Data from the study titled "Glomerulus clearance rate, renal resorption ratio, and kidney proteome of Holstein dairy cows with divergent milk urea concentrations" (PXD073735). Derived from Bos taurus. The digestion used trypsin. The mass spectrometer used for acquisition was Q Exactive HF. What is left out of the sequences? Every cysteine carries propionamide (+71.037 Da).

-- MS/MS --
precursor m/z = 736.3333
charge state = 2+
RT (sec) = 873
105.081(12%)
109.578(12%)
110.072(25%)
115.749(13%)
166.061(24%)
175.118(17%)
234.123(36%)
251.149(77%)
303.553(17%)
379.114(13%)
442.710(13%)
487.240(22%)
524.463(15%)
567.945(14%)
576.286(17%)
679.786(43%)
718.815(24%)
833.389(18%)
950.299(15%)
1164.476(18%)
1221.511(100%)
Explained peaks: 110.072 = H immonium | 175.118 = y1 | 251.149 = b2 | 487.240 = y3-H2O | 576.286 = y4 | 679.786 = y11²⁺ | 833.389 = y6 | 1164.476 = y9 | 1221.511 = y10
Proposed peptide: LHGSEDQEAW[Oxidation]QR (70%)
Precursor neutral mass: 1470.652 Da